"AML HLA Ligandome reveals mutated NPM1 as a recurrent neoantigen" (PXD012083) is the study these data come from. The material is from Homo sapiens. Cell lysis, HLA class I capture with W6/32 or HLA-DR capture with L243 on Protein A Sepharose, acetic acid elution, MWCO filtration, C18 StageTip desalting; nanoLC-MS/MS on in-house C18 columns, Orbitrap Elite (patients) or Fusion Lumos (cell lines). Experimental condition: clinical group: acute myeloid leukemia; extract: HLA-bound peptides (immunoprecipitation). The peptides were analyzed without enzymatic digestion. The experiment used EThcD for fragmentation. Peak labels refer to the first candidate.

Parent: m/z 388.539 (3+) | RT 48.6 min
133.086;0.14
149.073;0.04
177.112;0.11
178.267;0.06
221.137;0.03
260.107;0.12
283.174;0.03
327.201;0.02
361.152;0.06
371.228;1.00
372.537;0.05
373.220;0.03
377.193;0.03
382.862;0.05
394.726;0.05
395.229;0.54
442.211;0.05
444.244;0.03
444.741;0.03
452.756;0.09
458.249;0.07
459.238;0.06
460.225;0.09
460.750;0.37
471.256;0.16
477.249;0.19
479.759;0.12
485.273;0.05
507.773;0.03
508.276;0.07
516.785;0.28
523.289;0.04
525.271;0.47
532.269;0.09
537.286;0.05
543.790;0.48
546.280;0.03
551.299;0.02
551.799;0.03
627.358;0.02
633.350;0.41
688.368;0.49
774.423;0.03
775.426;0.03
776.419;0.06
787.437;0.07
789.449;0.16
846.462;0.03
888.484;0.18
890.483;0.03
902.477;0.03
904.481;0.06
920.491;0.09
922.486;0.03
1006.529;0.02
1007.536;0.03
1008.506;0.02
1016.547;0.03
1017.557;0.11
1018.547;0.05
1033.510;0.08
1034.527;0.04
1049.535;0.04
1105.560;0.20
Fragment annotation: 452.756 y7^2, 516.785 y8^2, 532.269 z4, 688.368 z5, 787.437 z6, 888.484 z7, 444.741 z7^2, 1016.547 z8, 260.107 b2, 361.152 b3, 460.225 b4, 149.073 c1, 477.249 c4, 633.350 c5, 789.449 c6, 395.229 c6^2, 920.491 c7, 460.750 c7^2, 1049.535 c8, 525.271 c8^2, 444.244 y7-NH3^2, 508.276 y8-NH3^2, 1017.557 z8+H, 442.211 b4-H2O, 382.862 parent-NH3^3
Top candidate: MQTVRRMEL (0.99)
Modified residues: none | Theoretical neutral mass: 1162.5951 Da | Explained intensity: 55% | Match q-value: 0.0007 | Species: Homo sapiens | Measured neutral mass: 1162.595 Da | Order taken from the database: none